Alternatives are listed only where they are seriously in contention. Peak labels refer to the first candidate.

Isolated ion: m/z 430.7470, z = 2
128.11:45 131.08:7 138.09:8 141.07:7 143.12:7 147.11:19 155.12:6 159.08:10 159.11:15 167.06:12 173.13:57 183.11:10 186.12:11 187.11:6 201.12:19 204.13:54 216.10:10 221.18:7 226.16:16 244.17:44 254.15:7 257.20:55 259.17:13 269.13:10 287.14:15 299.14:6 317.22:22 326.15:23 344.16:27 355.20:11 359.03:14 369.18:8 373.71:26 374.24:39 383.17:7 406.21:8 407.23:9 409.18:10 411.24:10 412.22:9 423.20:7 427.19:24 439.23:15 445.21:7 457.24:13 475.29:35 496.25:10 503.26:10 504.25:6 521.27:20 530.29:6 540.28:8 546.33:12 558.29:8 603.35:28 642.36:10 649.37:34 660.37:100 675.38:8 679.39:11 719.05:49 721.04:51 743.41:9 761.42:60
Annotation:
147.11 y1
204.13 y2
317.22 y3
374.24 y4
475.29 y5
546.33 y6
603.35 y7
660.37 y8
761.42 y9
201.12 b2
186.12 y2-H2O
187.11 y2-NH3
642.36 y8-H2O
743.41 y9-H2O
183.11 b2-H2O
173.13 a2
216.10 internal-TGG
287.14 internal-TGGA
Likeliest peptide: VTGGATGIGK [99%]
Precursor mass error: +3.6 ppm
Intensity explained: 41%
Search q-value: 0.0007
From protein: Peroxisomal trans-2-enoyl-CoA reductase (PECR, Q9BY49)
Position in protein: 23-32
Taxon: Homo sapiens
Precursor neutral mass: 859.479 Da

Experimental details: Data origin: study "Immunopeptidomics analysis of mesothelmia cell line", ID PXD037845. Organism of origin: Homo sapiens. No enzymatic digestion preceded the measurement of these peptides. The instrument used was Orbitrap Fusion.